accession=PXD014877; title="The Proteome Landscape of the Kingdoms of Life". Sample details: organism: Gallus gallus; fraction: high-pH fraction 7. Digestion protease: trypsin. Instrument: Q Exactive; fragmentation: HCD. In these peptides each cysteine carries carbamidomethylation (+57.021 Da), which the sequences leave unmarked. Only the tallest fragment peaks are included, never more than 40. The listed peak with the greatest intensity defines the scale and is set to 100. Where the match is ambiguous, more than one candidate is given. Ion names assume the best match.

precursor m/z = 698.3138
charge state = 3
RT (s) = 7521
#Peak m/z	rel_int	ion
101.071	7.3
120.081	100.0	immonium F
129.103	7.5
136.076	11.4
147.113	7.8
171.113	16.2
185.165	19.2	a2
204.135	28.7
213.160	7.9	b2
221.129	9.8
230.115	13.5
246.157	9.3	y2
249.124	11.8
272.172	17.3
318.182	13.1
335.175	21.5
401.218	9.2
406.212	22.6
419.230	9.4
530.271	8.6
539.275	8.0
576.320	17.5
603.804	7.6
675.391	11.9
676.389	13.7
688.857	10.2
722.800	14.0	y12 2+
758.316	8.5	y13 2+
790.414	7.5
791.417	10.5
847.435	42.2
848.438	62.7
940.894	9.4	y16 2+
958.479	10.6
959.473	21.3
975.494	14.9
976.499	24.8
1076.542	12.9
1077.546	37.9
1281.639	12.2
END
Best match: LVSFMAPIDHCTMNDDAR
Estimated probability: 0.60
Other possibilities: other - 0.40
Probable co-eluting peptide: LGFTQGDVGLAMGK, 2+, precursor 697.36. Ions: y1 147.11, b2 171.11, y2 204.14, b3 318.18, y3 335.18, y4 406.21, b4 419.23, y6 576.32, y7 675.39, y8 790.41, y9 847.44, y10 975.49, y11 1076.54